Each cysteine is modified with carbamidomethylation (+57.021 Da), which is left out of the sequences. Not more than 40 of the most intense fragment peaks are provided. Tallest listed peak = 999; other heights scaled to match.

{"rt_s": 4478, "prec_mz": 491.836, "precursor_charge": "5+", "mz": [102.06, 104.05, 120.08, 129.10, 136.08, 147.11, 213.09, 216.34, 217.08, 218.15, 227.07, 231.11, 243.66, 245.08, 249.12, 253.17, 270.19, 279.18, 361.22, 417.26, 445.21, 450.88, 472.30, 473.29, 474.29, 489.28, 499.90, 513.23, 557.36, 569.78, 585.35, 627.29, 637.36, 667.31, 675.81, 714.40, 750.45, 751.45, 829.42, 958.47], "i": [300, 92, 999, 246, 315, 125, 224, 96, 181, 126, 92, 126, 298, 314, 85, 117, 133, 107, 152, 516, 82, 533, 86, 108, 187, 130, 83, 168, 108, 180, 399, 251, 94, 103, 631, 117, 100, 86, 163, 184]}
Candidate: LRFPAEDEFPDLSSHNNHMAK (99%)
Modified residues: none | Elemental formula: C107H159N31O34S | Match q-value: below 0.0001 | Organism: Mus musculus
Marked peaks:
102.06  E immonium
104.05  M immonium
120.08  F immonium
129.10  y1-H2O
147.11  y1
213.09  int PD
217.08  int ED-CO
218.15  y2
227.07  int ED-H2O
245.08  int ED
253.17  b2-NH3
270.19  b2
417.26  b3
445.21  int FPAE
450.88  y12³⁺
499.90  y13³⁺
513.23  y9²⁺
557.36  a5
569.78  y10²⁺
585.35  b5
627.29  y11²⁺
667.31  y12-NH3²⁺
675.81  y12²⁺
714.40  b6
829.42  b7
958.47  b8

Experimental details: In terms of species, the sample is from Mus musculus. Conditions of this sample: genotype: wild type; health: healthy. enzyme=trypsin. Spectra were acquired by HCD fragmentation; the instrument was Q Exactive HF-X.